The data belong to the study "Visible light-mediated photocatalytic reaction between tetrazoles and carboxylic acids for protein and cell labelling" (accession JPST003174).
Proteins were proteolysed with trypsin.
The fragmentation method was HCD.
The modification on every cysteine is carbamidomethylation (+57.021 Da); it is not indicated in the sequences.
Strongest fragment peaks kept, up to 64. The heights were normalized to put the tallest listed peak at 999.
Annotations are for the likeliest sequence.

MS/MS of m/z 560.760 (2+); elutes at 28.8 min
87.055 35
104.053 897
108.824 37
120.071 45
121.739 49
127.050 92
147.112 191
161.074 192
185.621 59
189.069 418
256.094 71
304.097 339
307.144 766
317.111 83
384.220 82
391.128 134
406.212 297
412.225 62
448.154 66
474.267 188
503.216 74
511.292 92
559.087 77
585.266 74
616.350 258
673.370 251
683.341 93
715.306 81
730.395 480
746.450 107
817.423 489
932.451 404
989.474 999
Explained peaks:
147.112	y1
307.144	y2
406.212	y3
616.350	y5
673.370	y6
730.395	y7
817.423	y8
932.451	y9
989.474	y10
189.069	b2
304.097	b3
391.128	b4
448.154	b5
715.306	b8
161.074	a2
317.111	internal GDSG
104.053	M immonium
Sequence: MGDSGGPLVCK 0.99
Explained intensity: 84% | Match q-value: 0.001 | Neutral mass: 1119.505 Da | Specificity: one end was not made by the enzyme